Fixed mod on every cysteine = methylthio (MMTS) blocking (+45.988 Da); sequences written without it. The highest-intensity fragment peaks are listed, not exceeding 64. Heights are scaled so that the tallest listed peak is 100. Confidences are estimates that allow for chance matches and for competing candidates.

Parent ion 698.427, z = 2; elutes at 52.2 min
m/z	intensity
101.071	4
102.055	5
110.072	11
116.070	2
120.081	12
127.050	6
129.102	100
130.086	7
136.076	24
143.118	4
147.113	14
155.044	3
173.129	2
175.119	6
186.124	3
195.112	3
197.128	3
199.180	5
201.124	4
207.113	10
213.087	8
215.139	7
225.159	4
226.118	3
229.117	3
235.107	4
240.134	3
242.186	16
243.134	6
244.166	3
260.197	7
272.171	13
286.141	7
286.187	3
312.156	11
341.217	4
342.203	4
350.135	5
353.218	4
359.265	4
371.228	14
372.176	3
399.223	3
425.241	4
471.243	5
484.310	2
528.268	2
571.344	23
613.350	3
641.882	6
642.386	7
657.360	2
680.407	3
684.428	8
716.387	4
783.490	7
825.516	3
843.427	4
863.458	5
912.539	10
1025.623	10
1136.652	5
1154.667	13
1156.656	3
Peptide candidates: {"LKELEVIPDVIK": "99%"}
PTMs: none; Molecular formula: C65H114N14O19; Bond coverage: 10 of 11; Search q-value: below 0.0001; Stretches of unproven order: P8-D9
Fragment matches: immonium E = 102.055, y1-H2O = 129.102, y1-NH3 = 130.086, y1 = 147.113, b2-NH3 = 225.159, b2 = 242.186, y2 = 260.197, internal PDV = 312.156, internal LEV = 342.203, b3-H2O = 353.218, y3 = 359.265, b3 = 371.228, internal ELE = 372.176, internal VIPD = 425.241, internal ELEV = 471.243, b4 = 484.310, y5 = 571.344, b5 = 613.350, y11^2+ = 641.882, y11^2+ 13C = 642.386, y6 = 684.428, y7 = 783.490, y8 = 912.539, y9 = 1025.623, b10 = 1136.652, y10 = 1154.667

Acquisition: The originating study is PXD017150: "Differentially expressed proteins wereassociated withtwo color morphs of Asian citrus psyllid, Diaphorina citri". Origin (species): Diaphorina citri. The study compares protein profiles of blue and non-blue (gray and yellow) color morphs of the Asian citrus psyllid, which differ in flight capacity and in how efficiently they transmit the Huanglongbing-associated bacterium. It also asks how infection with that bacterium changes the abundance of immunity-related proteins in each morph. Protease: trypsin. Note that the instrument was Q Exactive.